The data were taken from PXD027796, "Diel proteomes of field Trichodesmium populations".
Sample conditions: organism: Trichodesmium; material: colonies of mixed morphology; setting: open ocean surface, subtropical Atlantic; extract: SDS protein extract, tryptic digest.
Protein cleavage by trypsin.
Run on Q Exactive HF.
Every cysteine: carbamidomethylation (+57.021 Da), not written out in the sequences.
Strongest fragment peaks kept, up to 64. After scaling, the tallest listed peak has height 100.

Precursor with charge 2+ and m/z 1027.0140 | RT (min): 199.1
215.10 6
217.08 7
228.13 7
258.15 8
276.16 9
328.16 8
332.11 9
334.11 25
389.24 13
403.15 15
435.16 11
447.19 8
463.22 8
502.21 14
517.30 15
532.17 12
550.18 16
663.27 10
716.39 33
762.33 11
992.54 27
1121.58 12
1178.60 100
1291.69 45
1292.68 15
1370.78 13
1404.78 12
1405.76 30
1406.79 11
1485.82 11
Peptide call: VDTDAM[Oxidation]LIGEYIAQQLEK, secure
Monoisotopic mass: 2052.0085 Da | Precursor mass error: +2.4 ppm | Share of listed intensity explained: 74% | Bond coverage: 11 of 17 | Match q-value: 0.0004 | Order not fixed by the main ion series: V1-D2, T3-A5, Y11-I12, A13-Q14, E17-K18
Ion assignments:
215.10 6 b2
217.08 7 internal DT
228.13 7 ?
258.15 8 y2-18
276.16 9 y2
328.16 8 internal AQQ
332.11 9 internal DTD
334.11 25 internal DAM[Oxidation]
389.24 13 y3
403.15 15 internal DTDA
435.16 11 ?
447.19 8 internal DAM[Oxidation]L
463.22 8 internal IGEY
502.21 14 b5
517.30 15 y4
532.17 12 ?
550.18 16 ?
663.27 10 ?
716.39 33 y6
762.33 11 b7
992.54 27 y8
1121.58 12 y9
1178.60 100 y10
1291.69 45 y11
1292.68 15 ?
1370.78 13 ?
1404.78 12 y12
1405.76 30 ?
1406.79 11 ?
1485.82 11 ?